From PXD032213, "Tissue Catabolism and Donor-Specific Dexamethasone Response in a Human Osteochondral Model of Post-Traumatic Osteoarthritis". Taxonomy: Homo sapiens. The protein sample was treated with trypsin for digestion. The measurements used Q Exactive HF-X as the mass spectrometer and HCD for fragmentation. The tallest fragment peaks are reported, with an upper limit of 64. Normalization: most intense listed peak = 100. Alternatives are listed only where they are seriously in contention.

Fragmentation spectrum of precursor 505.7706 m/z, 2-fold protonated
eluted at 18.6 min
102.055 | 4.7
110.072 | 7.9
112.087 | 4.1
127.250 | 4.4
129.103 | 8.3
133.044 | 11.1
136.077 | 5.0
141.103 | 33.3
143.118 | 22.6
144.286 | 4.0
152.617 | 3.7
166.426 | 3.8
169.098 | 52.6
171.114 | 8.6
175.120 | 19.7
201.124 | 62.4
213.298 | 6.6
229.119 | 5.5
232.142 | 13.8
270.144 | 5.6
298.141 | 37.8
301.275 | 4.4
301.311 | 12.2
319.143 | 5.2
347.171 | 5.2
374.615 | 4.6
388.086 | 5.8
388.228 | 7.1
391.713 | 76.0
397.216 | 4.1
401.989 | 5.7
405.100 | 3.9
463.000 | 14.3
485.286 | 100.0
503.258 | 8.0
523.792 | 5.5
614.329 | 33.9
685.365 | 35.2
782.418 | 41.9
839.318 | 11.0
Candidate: DLPAEPAAAR
Estimated confidence: very high, 99%
Modifications: none | Elemental formula: C43H71N13O15 | Explained intensity: 72% | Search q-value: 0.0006 | Precursor neutral mass: 1009.527 Da
Matched peaks: imm. E (102.055), imm. R-NH3 (112.087), int. PA-CO (141.103), int. PA (169.098), y1 (175.120), a2 (201.124), b2 (229.119), int. PAE (298.141), y4 (388.228), y8++ (391.713), y5 (485.286), y6 (614.329), y7 (685.365), y8 (782.418)